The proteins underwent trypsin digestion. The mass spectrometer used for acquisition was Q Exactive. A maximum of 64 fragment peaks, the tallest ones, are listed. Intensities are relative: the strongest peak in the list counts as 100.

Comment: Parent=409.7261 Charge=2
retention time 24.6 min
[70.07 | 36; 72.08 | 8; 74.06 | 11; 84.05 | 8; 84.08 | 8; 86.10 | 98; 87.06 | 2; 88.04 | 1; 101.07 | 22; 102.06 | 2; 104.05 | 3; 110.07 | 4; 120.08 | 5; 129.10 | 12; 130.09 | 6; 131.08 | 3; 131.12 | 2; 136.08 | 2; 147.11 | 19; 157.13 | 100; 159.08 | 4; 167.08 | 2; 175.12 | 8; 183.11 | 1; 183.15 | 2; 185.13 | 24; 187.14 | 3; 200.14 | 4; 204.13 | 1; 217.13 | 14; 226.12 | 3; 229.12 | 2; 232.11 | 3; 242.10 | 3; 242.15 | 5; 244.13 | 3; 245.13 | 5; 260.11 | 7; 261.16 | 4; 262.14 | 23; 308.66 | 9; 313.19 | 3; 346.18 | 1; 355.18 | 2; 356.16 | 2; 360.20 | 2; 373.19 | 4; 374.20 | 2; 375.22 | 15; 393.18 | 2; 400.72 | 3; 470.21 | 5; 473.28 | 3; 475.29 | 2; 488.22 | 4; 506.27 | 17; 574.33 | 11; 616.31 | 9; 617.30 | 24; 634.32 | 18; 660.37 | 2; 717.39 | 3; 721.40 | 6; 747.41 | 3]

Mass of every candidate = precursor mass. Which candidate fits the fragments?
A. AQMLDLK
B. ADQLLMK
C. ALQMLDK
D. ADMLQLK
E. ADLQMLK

Result: C, ALQMLDK. Match counts for b and y ions: 4 for A, 3 for B, 9 for C, 3 for D and 3 for E.

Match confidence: 0.99
Annotation: 147.11 (y(1)) | 262.14 (y(2)) | 375.22 (y(3)) | 506.27 (y(4)) | 634.32 (y(5)) | 747.41 (y(6)) | 374.20 (y(6)^2) | 185.13 (b(2)) | 313.19 (b(3)) | 129.10 (y(1)-H2O) | 130.09 (y(1)-NH3) | 244.13 (y(2)-H2O) | 616.31 (y(5)-H2O) | 617.30 (y(5)-NH3) | 308.66 (y(5)-H2O^2) | 157.13 (a(2)) | 400.72 (parent-H2O^2) | 217.13 (int ML-CO) | 229.12 (int LD) | 232.11 (int QM-CO) | 242.15 (int LQ) | 245.13 (int ML) | 260.11 (int QM) | 373.19 (int LQM) | 488.22 (int QMLD) | 84.05 (immonium Q-NH3) | 84.08 (immonium K-NH3) | 86.10 (immonium L/I) | 88.04 (immonium D) | 101.07 (immonium Q) | 104.05 (immonium M)